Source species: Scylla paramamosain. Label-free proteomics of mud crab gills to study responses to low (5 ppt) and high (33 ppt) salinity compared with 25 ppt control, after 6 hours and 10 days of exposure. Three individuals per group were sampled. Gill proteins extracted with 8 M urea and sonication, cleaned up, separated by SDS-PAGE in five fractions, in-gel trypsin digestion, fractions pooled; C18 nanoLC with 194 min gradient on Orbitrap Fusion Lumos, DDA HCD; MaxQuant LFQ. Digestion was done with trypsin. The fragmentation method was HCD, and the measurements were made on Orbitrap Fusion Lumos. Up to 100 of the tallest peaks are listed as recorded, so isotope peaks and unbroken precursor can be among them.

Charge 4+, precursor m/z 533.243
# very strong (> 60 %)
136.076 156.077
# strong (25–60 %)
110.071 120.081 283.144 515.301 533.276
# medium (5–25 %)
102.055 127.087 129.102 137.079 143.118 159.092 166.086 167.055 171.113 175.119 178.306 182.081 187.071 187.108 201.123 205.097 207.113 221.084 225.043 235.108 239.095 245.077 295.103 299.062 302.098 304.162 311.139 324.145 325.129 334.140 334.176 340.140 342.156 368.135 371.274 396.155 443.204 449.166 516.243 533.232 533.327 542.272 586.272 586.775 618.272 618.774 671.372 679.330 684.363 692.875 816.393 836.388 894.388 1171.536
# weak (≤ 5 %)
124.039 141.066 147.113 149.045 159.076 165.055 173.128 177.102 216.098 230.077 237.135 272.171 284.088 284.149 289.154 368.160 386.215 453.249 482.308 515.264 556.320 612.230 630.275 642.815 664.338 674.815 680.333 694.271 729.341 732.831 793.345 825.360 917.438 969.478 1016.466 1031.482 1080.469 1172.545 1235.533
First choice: VAYFGEDIGM[+15.9949]NTHHVTWH
Conf.: almost certain
Modifications: oxidation on M10 | Theoretical neutral mass: 2128.9425 Da | Bonds covered: 13 of 17 | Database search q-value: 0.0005 | Specificity: one end was not made by the enzyme
Peak labels: 156.077 = y1 +H, 342.156 = y2 +W, 443.204 = y3 +T, 542.272 = y4 +V, 679.330 = y5 +H, 816.393 = y6 +H, 917.438 = y7 +T, 1031.482 = y8 +N, 516.243 = y8²⁺, 1235.533 = y10 +GM[+15.9949], 618.272 = y10²⁺, 674.815 = y11²⁺ +I, 825.360 = y14²⁺ +GED, 171.113 = b2 +VA, 334.176 = b3 +Y, 324.145 = y2-H2O, 1171.536 = y10-CH4SO, 586.272 = y10-CH4SO²⁺, 642.815 = y11-CH4SO²⁺, 143.118 = a2, 159.076 = GE-CO internal, 173.128 = VT-CO internal, 177.102 = FG-CO internal, 187.071 = GE internal, 201.123 = VT internal, 205.097 = FG internal, 207.113 = AY-CO internal, 216.098 = NT internal, 235.108 = AY internal, 237.135 = HV internal, 245.077 = ED internal, 283.144 = YF-CO internal, 284.088 = GED-H2O internal, 302.098 = GED internal, 311.139 = YF internal, 334.140 = FGE internal, 368.160 = YFG internal, 449.166 = FGED internal, 102.055 = imm(E), 110.071 = imm(H), 120.081 = imm(F), 136.076 = imm(Y), 159.092 = imm(W), 137.079 = imm(Y) isotope, 284.149 = YF-CO internal isotope, 586.775 = y10-CH4SO²⁺ isotope, 618.774 = y10²⁺ isotope, 680.333 = y5 isotope, 1172.545 = y10-CH4SO isotope